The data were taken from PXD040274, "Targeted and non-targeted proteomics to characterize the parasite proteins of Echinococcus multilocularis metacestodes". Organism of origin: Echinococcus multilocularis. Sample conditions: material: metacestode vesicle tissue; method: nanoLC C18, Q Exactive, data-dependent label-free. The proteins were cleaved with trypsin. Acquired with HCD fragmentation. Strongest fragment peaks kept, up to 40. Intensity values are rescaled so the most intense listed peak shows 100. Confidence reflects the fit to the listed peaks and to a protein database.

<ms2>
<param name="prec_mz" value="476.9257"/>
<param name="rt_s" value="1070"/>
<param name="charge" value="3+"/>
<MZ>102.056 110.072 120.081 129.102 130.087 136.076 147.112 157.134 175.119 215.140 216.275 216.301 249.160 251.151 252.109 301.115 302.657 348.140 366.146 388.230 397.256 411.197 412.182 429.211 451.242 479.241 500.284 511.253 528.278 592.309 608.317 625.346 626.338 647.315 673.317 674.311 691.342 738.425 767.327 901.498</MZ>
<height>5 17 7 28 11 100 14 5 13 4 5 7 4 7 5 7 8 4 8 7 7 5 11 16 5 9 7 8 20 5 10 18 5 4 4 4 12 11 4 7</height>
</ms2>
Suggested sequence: KGNEVYLNNHLK
Reliability: secure, 99%
PTMs: none
Chemical formula: C63H101N19O19
Calculated mass: 1427.7521 Da
Share of listed intensity explained: 77%
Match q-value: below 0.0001
Species: Echinococcus multilocularis
Interpreted peaks: 102.056 -> imm E, 110.072 -> imm H, 129.102 -> y(1)-H2O, 130.087 -> y(1)-NH3, 136.076 -> imm Y, 147.112 -> y(1), 251.151 -> int(HL), 252.109 -> int(NH), 301.115 -> int(GNE), 397.256 -> y(3), 411.197 -> b(4)-H2O, 412.182 -> b(4)-NH3, 429.211 -> b(4), 451.242 -> y(7)(2+), 500.284 -> a(5), 511.253 -> b(5)-NH3, 528.278 -> b(5), 608.317 -> y(5)-NH3, 625.346 -> y(5), 674.311 -> b(6)-NH3, 691.342 -> b(6), 738.425 -> y(6), 901.498 -> y(7)